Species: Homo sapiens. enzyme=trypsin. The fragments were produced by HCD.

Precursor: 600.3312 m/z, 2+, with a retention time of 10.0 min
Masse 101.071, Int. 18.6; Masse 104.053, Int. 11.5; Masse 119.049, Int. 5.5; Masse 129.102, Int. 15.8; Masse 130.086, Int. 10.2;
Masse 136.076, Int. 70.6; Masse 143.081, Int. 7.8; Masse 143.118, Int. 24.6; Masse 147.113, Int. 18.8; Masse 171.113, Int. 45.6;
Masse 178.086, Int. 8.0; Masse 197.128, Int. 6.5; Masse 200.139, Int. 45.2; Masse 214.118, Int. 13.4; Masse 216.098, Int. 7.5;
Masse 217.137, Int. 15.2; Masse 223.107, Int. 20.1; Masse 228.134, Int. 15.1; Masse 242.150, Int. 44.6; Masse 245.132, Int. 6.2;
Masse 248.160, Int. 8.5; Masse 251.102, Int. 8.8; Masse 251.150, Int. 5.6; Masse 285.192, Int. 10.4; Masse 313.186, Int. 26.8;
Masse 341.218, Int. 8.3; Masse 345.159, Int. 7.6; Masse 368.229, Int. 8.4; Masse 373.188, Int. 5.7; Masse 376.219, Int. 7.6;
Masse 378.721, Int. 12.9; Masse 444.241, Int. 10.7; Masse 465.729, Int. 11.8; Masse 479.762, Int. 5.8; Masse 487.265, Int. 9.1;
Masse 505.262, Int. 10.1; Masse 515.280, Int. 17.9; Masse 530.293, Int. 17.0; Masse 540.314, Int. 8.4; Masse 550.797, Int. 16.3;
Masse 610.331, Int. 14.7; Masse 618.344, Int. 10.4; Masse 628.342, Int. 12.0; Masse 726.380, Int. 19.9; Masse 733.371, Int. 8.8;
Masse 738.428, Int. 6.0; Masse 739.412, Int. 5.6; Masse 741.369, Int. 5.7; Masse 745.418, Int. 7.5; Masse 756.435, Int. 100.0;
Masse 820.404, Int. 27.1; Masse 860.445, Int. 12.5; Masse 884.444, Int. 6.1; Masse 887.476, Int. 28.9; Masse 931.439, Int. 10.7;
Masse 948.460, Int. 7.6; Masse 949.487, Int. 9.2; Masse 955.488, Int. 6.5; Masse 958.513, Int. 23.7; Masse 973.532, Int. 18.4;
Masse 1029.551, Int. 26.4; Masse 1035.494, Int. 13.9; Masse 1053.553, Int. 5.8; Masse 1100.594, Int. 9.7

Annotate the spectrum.
147.113 is y1, 756.435 is y7, 378.721 is y7(2+), 887.476 is y8, 444.241 is y8(2+), 958.513 is y9, 479.762 is y9(2+), 1029.551 is y10, 515.280 is y10(2+), 1100.594 is y11, 550.797 is y11(2+), 171.113 is b2, 242.150 is b3, 313.186 is b4, 1053.553 is b11, 129.102 is y1-H2O, 130.086 is y1-NH3, 738.428 is y7-H2O, 739.412 is y7-NH3, 143.118 is a2, 285.192 is a4, 143.081 is int. AA, 197.128 is int. PV, 214.118 is int. AAA, 345.159 is int. AAAM, 610.331 is int. PVRAAD, 104.053 is immonium M

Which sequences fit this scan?
VAAAMPVRAADK
Conf.: 99%

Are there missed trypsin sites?
The enzyme failed to cut after R8, giving a count of 1.

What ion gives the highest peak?
m/z 756.435 is assigned as y7, that is, the last 7 residues (PVRAADK), charge 1+.

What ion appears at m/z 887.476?
m/z 887.476 corresponds to y8, i.e. the last 8 residues (MPVRAADK), charge 1+.